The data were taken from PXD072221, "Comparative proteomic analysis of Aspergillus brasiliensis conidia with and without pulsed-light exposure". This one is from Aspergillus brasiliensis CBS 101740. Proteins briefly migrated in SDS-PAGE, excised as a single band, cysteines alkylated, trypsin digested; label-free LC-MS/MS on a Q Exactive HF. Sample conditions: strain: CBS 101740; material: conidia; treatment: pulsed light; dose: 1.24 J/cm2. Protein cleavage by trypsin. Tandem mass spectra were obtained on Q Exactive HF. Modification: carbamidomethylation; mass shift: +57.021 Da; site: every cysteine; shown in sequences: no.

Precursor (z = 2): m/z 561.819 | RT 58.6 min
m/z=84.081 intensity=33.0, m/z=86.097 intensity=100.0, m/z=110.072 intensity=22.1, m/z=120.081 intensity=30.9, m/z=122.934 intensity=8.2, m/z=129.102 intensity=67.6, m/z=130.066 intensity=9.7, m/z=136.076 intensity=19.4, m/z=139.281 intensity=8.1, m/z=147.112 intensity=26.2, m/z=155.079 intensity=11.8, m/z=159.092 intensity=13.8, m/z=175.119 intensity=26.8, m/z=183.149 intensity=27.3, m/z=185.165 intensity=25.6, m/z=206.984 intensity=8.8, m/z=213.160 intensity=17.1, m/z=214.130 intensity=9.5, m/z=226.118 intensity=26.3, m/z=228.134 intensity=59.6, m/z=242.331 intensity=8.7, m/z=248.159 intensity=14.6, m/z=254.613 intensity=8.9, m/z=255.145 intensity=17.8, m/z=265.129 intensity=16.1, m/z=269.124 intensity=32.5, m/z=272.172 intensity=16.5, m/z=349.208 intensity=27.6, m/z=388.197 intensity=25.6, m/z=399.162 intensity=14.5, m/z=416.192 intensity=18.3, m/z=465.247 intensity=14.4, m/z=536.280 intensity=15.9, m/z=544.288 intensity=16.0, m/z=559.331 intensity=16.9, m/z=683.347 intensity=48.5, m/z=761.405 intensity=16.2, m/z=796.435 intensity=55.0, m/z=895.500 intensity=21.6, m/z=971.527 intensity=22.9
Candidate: AGVVLFTYPR
Estimated probability: 99%
Runners-up: none close
PTMs: none
Intensity explained: 46%
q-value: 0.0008
Source protein: thioredoxin-dependent peroxiredoxin (ASPBRDRAFT_127518, A0A1L9UII2)
Residues: 78-87
Organism: Aspergillus brasiliensis
Order not fixed by the main ion series: A1-V3, T7-Y8
Identified fragments: immonium L/I 86.097, b3 228.134, y6 796.435, y5 683.347, immonium F 120.081, y1 175.119, int VL-CO 185.165, y7 895.500, immonium Y 136.076, y2-NH3 255.145, int VL 213.160, y2 272.172, y4 536.280